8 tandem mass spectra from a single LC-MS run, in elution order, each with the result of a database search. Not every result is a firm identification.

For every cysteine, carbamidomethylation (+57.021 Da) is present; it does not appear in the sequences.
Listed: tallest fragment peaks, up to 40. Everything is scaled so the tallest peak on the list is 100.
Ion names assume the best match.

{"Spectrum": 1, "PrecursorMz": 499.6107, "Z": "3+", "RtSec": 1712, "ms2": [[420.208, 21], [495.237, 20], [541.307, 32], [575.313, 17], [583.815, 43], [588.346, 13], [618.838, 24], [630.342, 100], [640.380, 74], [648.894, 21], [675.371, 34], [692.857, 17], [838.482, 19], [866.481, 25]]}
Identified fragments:
* 630.342 = y(5)
* 640.380 = b(6)
* 541.307 = b(5)
* 866.481 = b(8)
* 420.208 = y(3)
* 838.482 = a(8)
What it could be:
1. IVRGDVPEPLMNR with an M+1 precursor - 85%
2. anything else - 15%
Intensity explained: 59%
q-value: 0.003
Neutral mass: 1495.810 Da (M+1 peak)

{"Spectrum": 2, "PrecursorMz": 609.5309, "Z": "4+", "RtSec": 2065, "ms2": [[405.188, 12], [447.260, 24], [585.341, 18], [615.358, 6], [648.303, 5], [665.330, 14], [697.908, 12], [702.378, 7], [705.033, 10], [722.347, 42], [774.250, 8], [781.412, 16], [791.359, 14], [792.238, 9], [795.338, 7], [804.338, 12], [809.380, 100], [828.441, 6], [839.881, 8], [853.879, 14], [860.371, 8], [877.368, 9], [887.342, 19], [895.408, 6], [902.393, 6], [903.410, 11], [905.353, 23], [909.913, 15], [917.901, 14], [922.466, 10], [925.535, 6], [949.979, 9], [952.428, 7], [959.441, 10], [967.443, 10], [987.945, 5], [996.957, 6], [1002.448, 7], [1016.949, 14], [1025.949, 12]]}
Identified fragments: nothing assigned
What it could be: no peptide assigned
Neutral mass: 2434.094 Da

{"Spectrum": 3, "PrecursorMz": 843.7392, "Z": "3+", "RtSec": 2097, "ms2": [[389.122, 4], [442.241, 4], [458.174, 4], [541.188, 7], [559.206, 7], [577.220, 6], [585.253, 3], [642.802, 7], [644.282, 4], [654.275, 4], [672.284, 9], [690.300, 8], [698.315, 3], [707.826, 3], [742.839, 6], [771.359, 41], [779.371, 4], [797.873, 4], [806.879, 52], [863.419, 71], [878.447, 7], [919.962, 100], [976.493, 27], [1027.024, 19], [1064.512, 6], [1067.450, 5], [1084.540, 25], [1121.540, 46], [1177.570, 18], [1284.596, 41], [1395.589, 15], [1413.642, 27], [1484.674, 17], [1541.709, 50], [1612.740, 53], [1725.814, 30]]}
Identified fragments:
* 919.962 = y(18)++
* 863.419 = y(17)++
* 1612.740 = y(16)
* 806.879 = y(16)++
* 1541.709 = y(15)
* 1121.540 = y(11)
* 771.359 = y(15)++
* 1284.596 = y(12)
* 1725.814 = y(17)
* 1413.642 = y(13)
* 976.493 = y(19)++
* 1084.540 = y(21)++
* 1027.024 = y(20)++
* 1177.570 = y(23)++
* 1484.674 = y(14)
* 672.284 = b(7)-H2O
* 690.300 = b(7)
* 559.206 = b(6)-H2O
* 642.802 = y(12)++
* 1064.512 = y(10)
* 742.839 = y(14)++
* 577.220 = b(6)
* 797.873 = y(16)-H2O++
* 698.315 = y(13)-H2O++
What it could be:
1. SSGEDTIILAGAEYGSGSSRDWAAK with an M+1 precursor - 99%
Intensity explained: 91%
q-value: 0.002
Neutral mass: 2528.196 Da (M+1 peak)

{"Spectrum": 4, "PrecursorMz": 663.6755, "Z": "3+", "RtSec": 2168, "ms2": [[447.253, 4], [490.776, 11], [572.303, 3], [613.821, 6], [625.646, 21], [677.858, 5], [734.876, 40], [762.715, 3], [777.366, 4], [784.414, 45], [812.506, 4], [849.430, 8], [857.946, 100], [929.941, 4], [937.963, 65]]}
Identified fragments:
* 857.946 = y(14)++
* 937.963 = y(15)++
* 784.414 = y(13)++
* 734.876 = y(12)++
* 625.646 = y(15)+++
* 490.776 = y(8)++
* 849.430 = y(14)-NH3++
* 677.858 = y(11)++
* 572.303 = y(14)+++
What it could be:
1. ICFVNKMDRLGANFFR with an M+1 precursor - 90%
Intensity explained: 92%
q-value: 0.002
Neutral mass: 1988.005 Da (M+1 peak)

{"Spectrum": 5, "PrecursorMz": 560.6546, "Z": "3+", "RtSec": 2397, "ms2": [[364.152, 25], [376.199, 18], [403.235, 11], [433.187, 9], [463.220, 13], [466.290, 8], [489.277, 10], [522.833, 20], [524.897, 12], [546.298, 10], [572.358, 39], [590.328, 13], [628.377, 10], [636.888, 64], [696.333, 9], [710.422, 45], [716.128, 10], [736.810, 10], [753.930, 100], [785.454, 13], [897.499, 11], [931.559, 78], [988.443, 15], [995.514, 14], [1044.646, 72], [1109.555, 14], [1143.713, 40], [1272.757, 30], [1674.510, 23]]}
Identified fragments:
* 753.930 = y(13)++
* 931.559 = y(8)
* 1044.646 = y(9)
* 636.888 = y(11)++
* 710.422 = y(12)++
* 1143.713 = y(10)
* 572.358 = y(10)++
* 1272.757 = y(11)
* 364.152 = internal SFE
* 522.833 = y(9)++
* 463.220 = internal SFEV
* 628.377 = y(11)-NH3++
* 466.290 = y(8)++
What it could be:
1. ATSFEVISTLRDVLK with an M+1 precursor - 90%
Intensity explained: 73%
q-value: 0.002
Neutral mass: 1678.942 Da (M+1 peak)

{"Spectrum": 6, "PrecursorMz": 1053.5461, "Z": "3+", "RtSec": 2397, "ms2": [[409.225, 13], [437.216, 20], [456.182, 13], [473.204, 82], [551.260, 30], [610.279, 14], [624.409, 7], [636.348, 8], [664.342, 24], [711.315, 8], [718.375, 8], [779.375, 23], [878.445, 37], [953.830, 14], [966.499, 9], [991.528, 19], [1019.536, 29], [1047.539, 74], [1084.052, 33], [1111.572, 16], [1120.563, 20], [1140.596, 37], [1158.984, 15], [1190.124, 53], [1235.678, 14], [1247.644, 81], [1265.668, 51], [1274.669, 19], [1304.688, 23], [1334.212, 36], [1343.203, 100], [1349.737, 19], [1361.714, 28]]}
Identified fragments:
* 1343.203 = y(23)++
* 1047.539 = p-NH3+++
* 1190.124 = b(21)++
* 878.445 = y(7)
* 1140.596 = b(20)++
* 1334.212 = y(23)-H2O++
* 1084.052 = b(19)++
* 779.375 = y(6)
* 991.528 = y(8)
What it could be:
1. TELETFFGQNALESKDLSRIVNSFHFK with an M+1 precursor - 50%
2. anything else - 50%
Neutral mass: 3157.616 Da (M+1 peak)

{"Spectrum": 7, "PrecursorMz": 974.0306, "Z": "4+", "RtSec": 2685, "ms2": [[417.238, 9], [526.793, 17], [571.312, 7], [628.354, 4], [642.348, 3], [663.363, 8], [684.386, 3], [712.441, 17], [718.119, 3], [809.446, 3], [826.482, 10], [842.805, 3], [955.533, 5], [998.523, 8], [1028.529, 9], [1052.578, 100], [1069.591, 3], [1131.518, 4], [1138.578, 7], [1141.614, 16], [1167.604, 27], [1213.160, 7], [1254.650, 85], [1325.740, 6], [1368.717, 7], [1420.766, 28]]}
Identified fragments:
* 1052.578 = y(9)
* 1420.766 = b(28)++
* 1167.604 = y(10)
* 712.441 = y(6)
* 526.793 = y(9)++
* 1141.614 = b(11)
* 826.482 = y(7)
* 1028.529 = b(10)
* 571.312 = b(5)
* 1325.740 = b(13)
* 955.533 = y(8)
* 642.348 = b(6)
What it could be:
1. EDVKVALTGDIIALAGLKDTITGETLSDPENPVVLER with an M+1 precursor - 90%
Intensity explained: 62%
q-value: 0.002
Neutral mass: 3892.093 Da (M+1 peak)

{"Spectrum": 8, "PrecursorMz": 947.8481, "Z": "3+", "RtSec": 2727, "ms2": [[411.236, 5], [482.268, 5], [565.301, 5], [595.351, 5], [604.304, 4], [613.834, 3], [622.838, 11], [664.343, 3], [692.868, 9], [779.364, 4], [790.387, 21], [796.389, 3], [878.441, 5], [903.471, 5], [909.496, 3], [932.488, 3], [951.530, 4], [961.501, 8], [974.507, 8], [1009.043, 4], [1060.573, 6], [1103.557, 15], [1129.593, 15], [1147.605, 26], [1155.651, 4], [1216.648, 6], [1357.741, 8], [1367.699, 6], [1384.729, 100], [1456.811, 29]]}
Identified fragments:
* 1384.729 = y(13)
* 1456.811 = b(14)
* 1147.605 = b(11)
* 790.387 = y(7)
* 1103.557 = y(10)
* 1129.593 = b(11)-H2O
* 622.838 = b(12)++
* 692.868 = y(13)++
* 961.501 = b(9)
* 974.507 = y(9)
* 1357.741 = b(13)
* 1367.699 = y(13)-NH3
* 1060.573 = b(10)
* 1216.648 = y(11)
* 903.471 = y(8)
* 565.301 = b(11)-H2O++
* 595.351 = internal PALEAI
* 604.304 = y(6)
* 613.834 = b(12)-H2O++
What it could be:
1. LGFLAKDTDVSPIVPALEAIWQNSAGK with an M+1 precursor - 90%
Intensity explained: 87%
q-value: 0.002
Neutral mass: 2840.522 Da (M+1 peak)

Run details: The sample was taken from Arabidopsis thaliana. Experimental condition: strain: Col-0; time: 2.5 weeks growth; medium: soil, 16 hour photoperiod. Digestion enzyme: trypsin. The spectra were recorded on Q Exactive.